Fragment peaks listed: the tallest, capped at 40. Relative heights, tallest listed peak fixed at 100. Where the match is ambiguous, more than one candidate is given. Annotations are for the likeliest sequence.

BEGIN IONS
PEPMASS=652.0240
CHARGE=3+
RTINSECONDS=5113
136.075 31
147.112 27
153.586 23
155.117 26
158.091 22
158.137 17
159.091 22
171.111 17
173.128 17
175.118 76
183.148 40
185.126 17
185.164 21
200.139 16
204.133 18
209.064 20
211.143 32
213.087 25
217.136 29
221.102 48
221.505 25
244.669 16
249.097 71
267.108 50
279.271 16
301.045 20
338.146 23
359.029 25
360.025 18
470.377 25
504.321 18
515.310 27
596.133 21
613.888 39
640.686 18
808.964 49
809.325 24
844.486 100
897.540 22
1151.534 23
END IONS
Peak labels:
175.118 y1 +R
613.888 y11^2+
808.964 y14^2+ +FQD
844.486 y15^2+ +A
267.108 b2 +EH
338.146 b3 +A
158.091 y1-NH3
249.097 b2-H2O
Ranked matches:
#1 EHAFQDRPFAALLLGLR	highly likely, 90%
PTMs: none; Chemical formula: C90H140N26O23; Precursor mass error: -4.2 ppm; Explained intensity: 37%; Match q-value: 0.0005; Protein: tRNA dimethylallyltransferase (miaA, A0A0K2GGJ2); Protein positions: 188-204; Taxon: Nitrospira moscoviensis; Measured neutral mass: 1953.050 Da

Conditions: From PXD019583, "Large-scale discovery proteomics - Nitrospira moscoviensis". The sample under study is from Nitrospira moscoviensis. Sample conditions: run type: fraction series; strain: M-1; genome: NZ_CP011801.1; material: cells; medium: NOB mineral salts medium with nitrite; setting: membrane bioreactor, steady state; extract: soluble protein fraction, high pH reversed-phase fractionated; fraction: high pH fraction 8. The digesting enzyme was trypsin. The mass spectrometer used for acquisition was Q Exactive.